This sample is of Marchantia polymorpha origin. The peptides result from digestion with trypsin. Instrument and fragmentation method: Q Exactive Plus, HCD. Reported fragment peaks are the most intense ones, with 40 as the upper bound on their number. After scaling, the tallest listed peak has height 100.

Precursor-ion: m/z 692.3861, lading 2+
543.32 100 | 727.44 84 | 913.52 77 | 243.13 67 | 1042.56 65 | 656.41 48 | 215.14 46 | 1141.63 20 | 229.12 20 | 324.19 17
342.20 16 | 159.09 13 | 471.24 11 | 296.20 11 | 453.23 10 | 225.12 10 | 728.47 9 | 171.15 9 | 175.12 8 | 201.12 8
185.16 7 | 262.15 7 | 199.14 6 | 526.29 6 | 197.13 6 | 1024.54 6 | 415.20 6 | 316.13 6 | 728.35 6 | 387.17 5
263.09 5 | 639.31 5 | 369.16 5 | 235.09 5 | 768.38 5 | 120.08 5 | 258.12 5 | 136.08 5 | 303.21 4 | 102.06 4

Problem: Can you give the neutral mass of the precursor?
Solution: 1382.758 Da, which is the difference m/z − 1.00728 multiplied by 2.

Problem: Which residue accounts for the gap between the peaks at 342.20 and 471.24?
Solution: With a residue mass of 129.04, glutamate (E) matches the gap of 129.04.

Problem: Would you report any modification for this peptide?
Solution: Negative.

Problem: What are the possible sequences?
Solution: {"ELVEWALPALSR": 0.99}

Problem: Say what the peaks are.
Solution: a(1) 102.06, immonium W 159.09, y(1) 175.12, int LS 201.12, a(2) 215.14, b(2)-H2O 225.12, int VE 229.12, b(2) 243.13, int WA 258.12, y(2) 262.15, int EW 316.13, b(3)-H2O 324.19, b(3) 342.20, int EWA-H2O 369.16, int EWA 387.17, int VEW 415.20, b(4)-H2O 453.23, b(4) 471.24, y(5)-NH3 526.29, y(5) 543.32, b(5)-H2O 639.31, y(6) 656.41, y(7) 727.44, y(8) 913.52, y(9) 1042.56, y(10) 1141.63

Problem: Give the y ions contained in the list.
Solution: y1, y2, y5, y6, y7, y8, y9 and y10.

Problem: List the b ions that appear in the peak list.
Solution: b2, b3 and b4.

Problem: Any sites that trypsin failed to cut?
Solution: The peptide contains none.

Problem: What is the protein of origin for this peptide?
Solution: glucan endo-1,3-beta-D-glucosidase (AXG93_3856s1210, A0A176VXJ8), residues 590 to 601 (shared; other genes: 1).